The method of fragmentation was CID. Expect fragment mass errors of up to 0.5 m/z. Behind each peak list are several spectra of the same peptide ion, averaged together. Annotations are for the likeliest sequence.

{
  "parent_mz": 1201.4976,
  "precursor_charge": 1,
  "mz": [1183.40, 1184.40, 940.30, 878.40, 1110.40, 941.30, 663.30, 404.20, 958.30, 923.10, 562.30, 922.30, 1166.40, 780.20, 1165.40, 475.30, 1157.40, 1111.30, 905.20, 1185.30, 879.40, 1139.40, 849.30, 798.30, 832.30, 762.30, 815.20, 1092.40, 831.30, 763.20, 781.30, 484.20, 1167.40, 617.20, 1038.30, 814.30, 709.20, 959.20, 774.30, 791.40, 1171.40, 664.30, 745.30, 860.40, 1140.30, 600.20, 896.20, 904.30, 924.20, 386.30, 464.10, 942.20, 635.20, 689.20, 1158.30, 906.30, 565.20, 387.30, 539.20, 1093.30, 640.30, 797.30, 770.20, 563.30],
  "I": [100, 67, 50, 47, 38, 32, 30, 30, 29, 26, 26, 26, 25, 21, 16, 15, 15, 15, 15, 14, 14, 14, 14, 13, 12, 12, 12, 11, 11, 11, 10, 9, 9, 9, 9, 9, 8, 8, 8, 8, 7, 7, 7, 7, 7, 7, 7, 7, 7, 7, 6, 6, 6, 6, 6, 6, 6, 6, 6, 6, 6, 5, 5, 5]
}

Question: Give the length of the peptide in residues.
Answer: 10 amino acid residues.

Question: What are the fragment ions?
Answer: 404.20 (y3), 475.30 (y4), 562.30 (y5), 563.30 (y5 isotope), 663.30 (y6), 664.30 (y6 isotope), 709.20 (b6-H2O), 774.30 (y7-NH3), 780.20 (b7-H2O), 781.30 (b7-H2O isotope), 791.40 (y7), 798.30 (b7), 878.40 (y8), 879.40 (y8 isotope), 940.30 (b8-H2O), 941.30 (b8-H2O isotope), 958.30 (b8), 959.20 (b8 isotope), 1183.40 (parent-H2O)

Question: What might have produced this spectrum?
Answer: YC(+57.02)SQTSAC(+57.02)PK
Certainty: 0.99

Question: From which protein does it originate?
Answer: Vitellogenin-2 (VTG2, P02845), residues 446 to 455.

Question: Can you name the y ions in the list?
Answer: y3, y4, y5, y6, y7 and y8.

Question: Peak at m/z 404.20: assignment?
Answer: At m/z 404.20 the ion is y3, which denotes the last 3 residues (CPK), charge 1+.